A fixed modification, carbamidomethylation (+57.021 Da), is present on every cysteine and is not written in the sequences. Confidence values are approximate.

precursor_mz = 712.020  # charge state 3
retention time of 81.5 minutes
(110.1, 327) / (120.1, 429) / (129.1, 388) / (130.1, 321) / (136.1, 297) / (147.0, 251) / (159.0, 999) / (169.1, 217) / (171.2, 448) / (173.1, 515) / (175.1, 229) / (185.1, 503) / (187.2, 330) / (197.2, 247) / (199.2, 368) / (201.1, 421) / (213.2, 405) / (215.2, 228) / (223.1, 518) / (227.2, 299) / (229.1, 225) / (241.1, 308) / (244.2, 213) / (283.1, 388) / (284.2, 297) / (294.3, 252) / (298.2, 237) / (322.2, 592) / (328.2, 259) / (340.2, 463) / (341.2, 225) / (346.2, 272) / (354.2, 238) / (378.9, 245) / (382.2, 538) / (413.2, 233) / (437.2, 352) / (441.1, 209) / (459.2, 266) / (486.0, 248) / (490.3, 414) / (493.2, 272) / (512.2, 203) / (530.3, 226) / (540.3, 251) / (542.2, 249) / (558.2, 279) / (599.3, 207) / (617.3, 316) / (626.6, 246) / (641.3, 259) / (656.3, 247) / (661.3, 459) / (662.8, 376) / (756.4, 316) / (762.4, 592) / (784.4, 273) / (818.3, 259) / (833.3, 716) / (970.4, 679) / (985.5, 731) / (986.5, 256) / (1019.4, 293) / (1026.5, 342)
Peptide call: ETDLVTVGNDAWATGNPVFK
ID confidence: 0.99
Intensity explained: 35%
Backbone bonds with an ion: 10 of 19
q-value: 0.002
Measured neutral mass: 2133.038 Da
Order not shown by the fragments: E1-D3, V5-A11, G15-N16
Matched peaks: 147.0 y(1), 294.3 y(2), 197.2 y(3)++, 490.3 y(4), 661.3 y(6), 762.4 y(7), 833.3 y(8), 1019.4 y(9), 346.2 b(3), 459.2 b(4), 129.1 y(1)-H2O, 328.2 b(3)-H2O, 441.1 b(4)-H2O, 540.3 b(5)-H2O, 641.3 b(6)-H2O, 985.5 b(19)-H2O++, 530.3 a(5), 558.2 b(5) or b(11)++, 120.1 Imm-F, 159.0 Imm-W

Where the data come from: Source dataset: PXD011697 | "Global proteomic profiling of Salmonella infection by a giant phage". In terms of species, the sample is from Salmonella phage SPN3US. Recorded for this sample: material: cells; medium: M9CA medium with glucose. Cleaved with trypsin. Instrument of acquisition: Orbitrap Fusion Lumos. Fragment tolerance: 0.5 m/z.